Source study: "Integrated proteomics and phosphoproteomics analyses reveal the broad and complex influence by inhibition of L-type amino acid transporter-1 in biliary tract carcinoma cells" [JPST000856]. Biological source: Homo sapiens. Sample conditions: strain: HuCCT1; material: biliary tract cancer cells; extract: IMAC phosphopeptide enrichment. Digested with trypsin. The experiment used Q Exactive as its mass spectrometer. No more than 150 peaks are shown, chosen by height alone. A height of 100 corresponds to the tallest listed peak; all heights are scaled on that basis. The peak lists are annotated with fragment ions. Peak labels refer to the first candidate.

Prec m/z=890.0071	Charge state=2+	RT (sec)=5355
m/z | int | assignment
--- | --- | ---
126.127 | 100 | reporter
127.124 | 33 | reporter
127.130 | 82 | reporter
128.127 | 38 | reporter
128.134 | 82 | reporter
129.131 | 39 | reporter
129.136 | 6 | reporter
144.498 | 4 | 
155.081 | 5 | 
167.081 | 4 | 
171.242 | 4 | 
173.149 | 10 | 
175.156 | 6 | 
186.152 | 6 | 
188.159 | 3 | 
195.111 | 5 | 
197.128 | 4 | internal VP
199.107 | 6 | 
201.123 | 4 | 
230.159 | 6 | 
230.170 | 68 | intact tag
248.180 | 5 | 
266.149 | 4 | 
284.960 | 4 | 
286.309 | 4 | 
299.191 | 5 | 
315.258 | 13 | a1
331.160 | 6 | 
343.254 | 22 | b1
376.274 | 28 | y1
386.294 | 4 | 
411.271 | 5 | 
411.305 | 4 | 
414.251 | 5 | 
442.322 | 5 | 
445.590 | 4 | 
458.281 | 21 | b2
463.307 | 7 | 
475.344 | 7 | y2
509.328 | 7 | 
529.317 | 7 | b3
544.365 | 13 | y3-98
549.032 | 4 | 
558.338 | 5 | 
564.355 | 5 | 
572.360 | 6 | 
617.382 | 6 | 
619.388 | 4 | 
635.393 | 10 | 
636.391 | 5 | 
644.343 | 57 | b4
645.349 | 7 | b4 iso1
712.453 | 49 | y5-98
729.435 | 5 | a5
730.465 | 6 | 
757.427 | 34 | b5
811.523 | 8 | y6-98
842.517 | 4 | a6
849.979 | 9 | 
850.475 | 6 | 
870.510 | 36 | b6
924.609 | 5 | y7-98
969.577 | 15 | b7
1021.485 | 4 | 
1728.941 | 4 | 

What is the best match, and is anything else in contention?
(+229.16)-LDADLLVPAS(+79.97)VK(+229.16) [99%]

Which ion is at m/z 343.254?
The m/z 343.254 peak is b1, meaning the first residue (L), charge 1+.

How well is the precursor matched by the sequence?
Theoretical m/z 890.0071; mass error 0.0 ppm.

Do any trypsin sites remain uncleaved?
Zero missed sites.

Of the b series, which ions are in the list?
b1, b2, b3, b4, b5, b6 and b7.